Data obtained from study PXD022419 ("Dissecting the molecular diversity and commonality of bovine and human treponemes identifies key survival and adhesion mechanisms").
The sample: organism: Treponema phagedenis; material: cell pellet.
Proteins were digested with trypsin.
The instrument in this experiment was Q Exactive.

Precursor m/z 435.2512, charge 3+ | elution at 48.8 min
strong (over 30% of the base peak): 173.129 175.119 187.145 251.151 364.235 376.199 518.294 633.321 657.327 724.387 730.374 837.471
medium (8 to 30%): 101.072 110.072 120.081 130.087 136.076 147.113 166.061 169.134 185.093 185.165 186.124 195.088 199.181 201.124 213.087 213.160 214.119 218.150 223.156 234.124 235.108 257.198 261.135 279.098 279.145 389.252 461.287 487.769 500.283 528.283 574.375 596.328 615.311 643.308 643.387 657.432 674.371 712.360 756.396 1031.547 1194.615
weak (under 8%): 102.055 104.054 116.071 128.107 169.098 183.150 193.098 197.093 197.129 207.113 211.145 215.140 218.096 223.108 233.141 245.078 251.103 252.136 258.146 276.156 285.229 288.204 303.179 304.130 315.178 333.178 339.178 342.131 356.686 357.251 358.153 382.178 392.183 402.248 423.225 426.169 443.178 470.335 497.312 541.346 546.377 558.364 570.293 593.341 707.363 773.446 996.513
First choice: IHIPLPDETIR (0.99)
Formula: C59H98N16O17
Share of listed intensity explained: 39%
Bond coverage: 9 of 10
Fragment ions: 102.055 = imm. E, 110.072 = imm. H, 175.119 = y1, 186.124 = y3-H2O²⁺, 223.156 = a2, 233.141 = b2-H2O, 251.151 = b2, 288.204 = y2, 342.131 = internal PDE, 356.686 = y6-H2O²⁺, 364.235 = b3, 389.252 = y3, 423.225 = internal PLPD, 443.178 = internal PDET, 461.287 = b4, 500.283 = y4-H2O, 518.294 = y4, 546.377 = a5, 574.375 = b5, 615.311 = y5-H2O, 633.321 = y5, 712.360 = y6-H2O, 730.374 = y6